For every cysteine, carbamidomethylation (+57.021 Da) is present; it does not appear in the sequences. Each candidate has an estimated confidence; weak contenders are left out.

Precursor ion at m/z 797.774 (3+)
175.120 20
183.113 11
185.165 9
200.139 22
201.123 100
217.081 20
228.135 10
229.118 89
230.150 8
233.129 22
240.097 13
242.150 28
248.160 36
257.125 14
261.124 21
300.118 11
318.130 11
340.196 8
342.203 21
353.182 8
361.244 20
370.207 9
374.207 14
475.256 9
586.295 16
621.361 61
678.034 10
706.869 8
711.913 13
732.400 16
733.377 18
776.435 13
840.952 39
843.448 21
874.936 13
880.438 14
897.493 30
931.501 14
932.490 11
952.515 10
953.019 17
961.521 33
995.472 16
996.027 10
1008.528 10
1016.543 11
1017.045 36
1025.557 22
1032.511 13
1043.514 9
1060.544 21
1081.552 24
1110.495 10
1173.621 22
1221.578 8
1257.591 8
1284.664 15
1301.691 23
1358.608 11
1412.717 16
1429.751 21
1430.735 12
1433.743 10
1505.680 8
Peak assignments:
- 248.160: y2 +TK
- 361.244: y3 +L
- 621.361: y5 +PY
- 711.913: y11^2+
- 776.435: y12^2+ +E
- 840.952: y13^2+ +E
- 897.493: y14^2+ +I
- 961.521: y15^2+ +Q
- 1025.557: y16^2+ +Q
- 229.118: b2 +DL
- 342.203: b3 +I
- 230.150: y2-H2O
- 732.400: y6-NH3
- 952.515: y15-H2O^2+
- 953.019: y15-NH3^2+
- 1016.543: y16-H2O^2+
- 1017.045: y16-NH3^2+
- 201.123: a2
- 233.129: internal PY-CO
- 242.150: internal IQ
- 257.125: internal QQ
- 261.124: internal PY
- 370.207: internal IQQ
- 374.207: internal PYL
- 475.256: internal PYLT
ID: DLIQQIEEYRLQIQPYLTK
Match confidence: 90%
Runners-up: nothing close
Mods: none
Formula: C109H175N27O33
Intensity explained: 57%
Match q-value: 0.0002
From protein: Calcium uniporter protein (DPMN_035706, A0A9D4RN81)
Taxon: Dreissena polymorpha
Neutral mass: 2390.300 Da

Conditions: The origin of the sample is Dreissena polymorpha. Proteins run briefly into SDS-PAGE, excised as a single band, trypsin digested; peptides analysed by LC-MS/MS on a Q Exactive HF. For digestion, trypsin was used.